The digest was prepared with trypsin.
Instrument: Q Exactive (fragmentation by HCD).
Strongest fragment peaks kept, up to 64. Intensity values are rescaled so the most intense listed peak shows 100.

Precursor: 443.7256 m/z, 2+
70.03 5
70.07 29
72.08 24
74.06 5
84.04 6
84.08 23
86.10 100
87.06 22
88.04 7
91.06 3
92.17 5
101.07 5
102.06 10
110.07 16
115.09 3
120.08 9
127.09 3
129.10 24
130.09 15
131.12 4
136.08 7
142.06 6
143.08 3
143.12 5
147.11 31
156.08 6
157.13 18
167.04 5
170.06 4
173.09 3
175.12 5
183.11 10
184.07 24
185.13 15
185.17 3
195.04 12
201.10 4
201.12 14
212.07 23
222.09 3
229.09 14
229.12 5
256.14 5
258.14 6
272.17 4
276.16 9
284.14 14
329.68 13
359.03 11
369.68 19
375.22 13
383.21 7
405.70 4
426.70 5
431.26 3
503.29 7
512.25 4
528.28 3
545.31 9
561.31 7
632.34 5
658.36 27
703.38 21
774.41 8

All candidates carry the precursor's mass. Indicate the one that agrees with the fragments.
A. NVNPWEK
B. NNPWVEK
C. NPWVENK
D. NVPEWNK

The answer is NNPWVEK, option B. Matches (b and y ions) = 2 for A, 7 for B, 1 for C and 1 for D.

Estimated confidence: near certain, 99%
What each peak is: y1+ 147.11, P immonium 70.07, y5+ 658.36, V immonium 72.08, y1-H2O+ 129.10, b2-NH3+ 212.07, K-NH3 immonium 84.08, a1+ 87.06, y1-NH3+ 130.09, b2+ 229.09, y3+ 375.22, y5++ 329.68, E immonium 102.06, y2+ 276.16, internal-PWV 383.21, y4+ 561.31, E-H2O immonium 84.04, y2-H2O+ 258.14, a2+ 201.10, internal-PWVE 512.25